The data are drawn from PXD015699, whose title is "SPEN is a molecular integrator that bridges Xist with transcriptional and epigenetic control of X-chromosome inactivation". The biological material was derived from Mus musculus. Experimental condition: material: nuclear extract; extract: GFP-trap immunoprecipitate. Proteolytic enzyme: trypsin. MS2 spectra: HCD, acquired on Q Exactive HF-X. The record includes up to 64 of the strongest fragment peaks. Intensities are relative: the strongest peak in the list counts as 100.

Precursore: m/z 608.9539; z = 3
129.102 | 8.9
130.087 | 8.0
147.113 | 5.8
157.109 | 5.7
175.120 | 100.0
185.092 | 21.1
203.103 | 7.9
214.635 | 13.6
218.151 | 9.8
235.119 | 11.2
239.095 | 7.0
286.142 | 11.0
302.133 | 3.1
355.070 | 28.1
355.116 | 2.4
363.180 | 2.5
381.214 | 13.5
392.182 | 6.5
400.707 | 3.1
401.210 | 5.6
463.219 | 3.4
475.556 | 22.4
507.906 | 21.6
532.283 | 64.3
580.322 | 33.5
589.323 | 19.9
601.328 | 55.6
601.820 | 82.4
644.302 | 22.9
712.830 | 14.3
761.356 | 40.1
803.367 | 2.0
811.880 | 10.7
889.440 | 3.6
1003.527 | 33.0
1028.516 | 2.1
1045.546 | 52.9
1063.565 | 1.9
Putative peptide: TTTPHQETENERPER
P(correct): 0.99
Runners-up: none in contention
Modified residues: none
Chemical formula: C73H117N25O30
Explained intensity: 35%
Cleavages seen: 8 of 14
Source protein: Midasin (Mdn1, A2ANY6)
Order taken from the database: Q6-E9, N10-R12
Fragment assignments: 157.109: y1-H2O, 175.120: y1, 185.092: b2-H2O, 203.103: b2, 286.142: b3-H2O, 363.180: int. PHQ, 400.707: y6^2, 401.210: b4, 507.906: y12^3, 644.302: y10^2, 712.830: b12^2, 761.356: b13^2, 803.367: y13-NH3^2, 811.880: y13^2